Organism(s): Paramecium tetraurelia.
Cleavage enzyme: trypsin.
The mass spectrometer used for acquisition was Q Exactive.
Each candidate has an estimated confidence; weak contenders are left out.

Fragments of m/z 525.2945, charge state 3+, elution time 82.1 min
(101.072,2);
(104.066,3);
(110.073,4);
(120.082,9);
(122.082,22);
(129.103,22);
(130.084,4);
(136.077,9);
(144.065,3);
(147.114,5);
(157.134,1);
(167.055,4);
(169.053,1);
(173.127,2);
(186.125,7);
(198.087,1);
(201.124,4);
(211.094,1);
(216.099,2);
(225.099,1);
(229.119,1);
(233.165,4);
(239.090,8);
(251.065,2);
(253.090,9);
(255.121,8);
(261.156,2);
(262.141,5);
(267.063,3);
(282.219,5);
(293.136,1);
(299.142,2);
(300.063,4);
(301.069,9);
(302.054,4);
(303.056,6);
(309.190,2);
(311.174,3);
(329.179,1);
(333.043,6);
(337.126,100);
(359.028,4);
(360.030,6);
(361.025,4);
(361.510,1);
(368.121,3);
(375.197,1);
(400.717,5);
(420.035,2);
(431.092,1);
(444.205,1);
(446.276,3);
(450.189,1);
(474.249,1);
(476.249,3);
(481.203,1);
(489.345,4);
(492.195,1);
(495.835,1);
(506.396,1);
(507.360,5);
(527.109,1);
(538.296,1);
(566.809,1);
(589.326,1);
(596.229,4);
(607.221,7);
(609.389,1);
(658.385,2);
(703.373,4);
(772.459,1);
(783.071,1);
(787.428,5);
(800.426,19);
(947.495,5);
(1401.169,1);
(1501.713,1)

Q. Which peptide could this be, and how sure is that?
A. QSILGKFPNITNGGK (near certain)

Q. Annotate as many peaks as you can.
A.
- 129.103: y1-H2O
- 800.426: y8
- 120.082: immonium F
- 186.125: y2-H2O
- 147.114: y1
- 947.495: y9
- 400.717: y8²⁺
- 703.373: y7
- 130.084: y1-NH3
- 476.249: y5
- 311.174: b3-H2O
- 261.156: y3
- 101.072: a1
- 216.099: b2
- 566.809: y11²⁺
- 198.087: b2-H2O
- 589.326: y6
- 538.296: y10²⁺
- 474.249: y9²⁺
- 375.197: y4
- 329.179: b3

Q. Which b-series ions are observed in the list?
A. b2 and b3.

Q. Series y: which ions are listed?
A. y1, y3, y4, y5, y6, y7, y8, y9, y10 and y11.